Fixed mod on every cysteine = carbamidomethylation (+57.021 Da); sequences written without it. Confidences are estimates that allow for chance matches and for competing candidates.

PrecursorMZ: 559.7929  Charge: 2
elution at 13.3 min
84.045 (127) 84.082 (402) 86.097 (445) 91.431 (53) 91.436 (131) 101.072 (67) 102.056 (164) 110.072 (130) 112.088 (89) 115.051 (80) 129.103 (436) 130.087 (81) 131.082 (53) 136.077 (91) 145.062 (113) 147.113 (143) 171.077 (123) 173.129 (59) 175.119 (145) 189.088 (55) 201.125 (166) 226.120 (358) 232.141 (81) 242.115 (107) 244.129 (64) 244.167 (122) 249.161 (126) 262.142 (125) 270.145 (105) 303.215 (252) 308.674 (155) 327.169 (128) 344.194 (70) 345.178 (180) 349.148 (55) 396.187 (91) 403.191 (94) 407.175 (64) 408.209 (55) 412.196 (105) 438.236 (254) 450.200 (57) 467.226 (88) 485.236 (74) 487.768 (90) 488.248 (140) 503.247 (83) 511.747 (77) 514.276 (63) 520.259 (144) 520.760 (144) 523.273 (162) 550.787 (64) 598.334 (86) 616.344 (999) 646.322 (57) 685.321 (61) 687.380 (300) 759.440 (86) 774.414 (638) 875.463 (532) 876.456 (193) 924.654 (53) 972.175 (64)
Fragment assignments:
- 147.11: y1 +K
- 303.22: y2 +R
- 616.34: y5 +PTD
- 308.67: y5²⁺
- 687.38: y6 +A
- 344.19: y6²⁺
- 774.41: y7 +S
- 875.46: y8 +T
- 438.24: y8²⁺
- 487.77: y9²⁺ +V
- 145.06: b2 +GS
- 244.13: b3 +V
- 345.18: b4 +T
- 503.25: b6 +SA
- 129.10: y1-H2O
- 130.09: y1-NH3
- 598.33: y5-H2O
- 226.12: b3-H2O
- 327.17: b4-H2O
- 485.24: b6-H2O
- 550.79: prec-H2O²⁺
- 171.08: int TS-H2O
- 173.13: int VT-CO
- 189.09: int TS
- 201.13: int VT
- 270.15: int APT
- 84.08: imm(K-NH3)
- 112.09: imm(R-NH3)
Putative peptide: GSVTSAPTDRK (high, 99%)
Mods: none
Formula: C45H79N15O18
Theoretical neutral mass: 1117.5728 Da
Precursor error: -1.3 ppm
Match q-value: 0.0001
Organism: Mus musculus
Observed mass: 1117.571 Da
Order not shown by the fragments: G1-S2, P7-D9

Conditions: Sample species: Mus musculus. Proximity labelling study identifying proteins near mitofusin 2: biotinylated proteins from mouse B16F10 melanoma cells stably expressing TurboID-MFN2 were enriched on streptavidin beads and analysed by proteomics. Experimental condition: strain: B16F10; material: cells; genotype: stable expression of TurboID-MFN2; extract: streptavidin pull-down of biotinylated proteins. Proteolysis was carried out with trypsin. Spectra were recorded on Q Exactive using HCD fragmentation.